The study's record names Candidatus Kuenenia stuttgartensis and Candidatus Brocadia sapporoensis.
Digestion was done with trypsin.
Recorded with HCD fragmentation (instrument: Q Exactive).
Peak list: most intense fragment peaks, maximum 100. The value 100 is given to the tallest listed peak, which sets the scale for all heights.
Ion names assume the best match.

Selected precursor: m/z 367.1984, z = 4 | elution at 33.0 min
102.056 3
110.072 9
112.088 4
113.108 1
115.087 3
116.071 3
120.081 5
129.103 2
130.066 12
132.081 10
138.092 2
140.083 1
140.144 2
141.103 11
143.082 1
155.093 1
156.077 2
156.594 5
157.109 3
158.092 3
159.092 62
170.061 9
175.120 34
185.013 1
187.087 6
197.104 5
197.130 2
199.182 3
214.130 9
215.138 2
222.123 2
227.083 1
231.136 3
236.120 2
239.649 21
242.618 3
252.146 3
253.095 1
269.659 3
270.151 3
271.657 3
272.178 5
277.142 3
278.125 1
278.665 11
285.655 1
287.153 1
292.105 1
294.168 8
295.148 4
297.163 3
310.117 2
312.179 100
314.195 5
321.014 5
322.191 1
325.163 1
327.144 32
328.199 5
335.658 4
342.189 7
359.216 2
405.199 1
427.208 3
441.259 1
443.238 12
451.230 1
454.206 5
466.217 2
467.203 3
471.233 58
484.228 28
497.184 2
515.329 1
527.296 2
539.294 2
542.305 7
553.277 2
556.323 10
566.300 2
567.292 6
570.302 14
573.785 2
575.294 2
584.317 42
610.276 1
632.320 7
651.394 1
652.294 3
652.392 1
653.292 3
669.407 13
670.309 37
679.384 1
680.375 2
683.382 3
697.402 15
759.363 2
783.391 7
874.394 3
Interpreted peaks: y1+ +R 175.120; y2+ +H 312.179; y2++ 156.594; y3+ +D 427.208; y4+ +G 484.228; y4++ 242.618; y5+ +W 670.309; y5++ 335.658; y6+ +I 783.391; b4+ 441.259; b5+ +E 570.302; b5++ 285.655; b6+ +I 683.382; y1-H2O+ 157.109; y1-NH3+ 158.092; y2-H2O+ 294.168; y4-H2O+ 466.217; y4-NH3+ 467.203; y5-H2O+ 652.294; y5-NH3++ 327.144; b5-NH3+ 553.277; b5-NH3++ 277.142; a2+ 129.103; a5+ 542.305; internal-GR 214.130; internal-DH 253.095; internal-GDH 310.117; internal-GRQ 342.189; internal-GRQE 471.233; internal-RQEI 527.296; imm E 102.056; imm H 110.072; imm R-NH3 112.088; imm W 159.092
Peptide: VGRQEIIWGDHR (prob. 0.99)
Mods: none
Molecular formula: C64H100N22O18
Intensity explained: 60%
Bond coverage: 8 of 11
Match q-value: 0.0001
Order not fixed by the main ion series: V1-Q4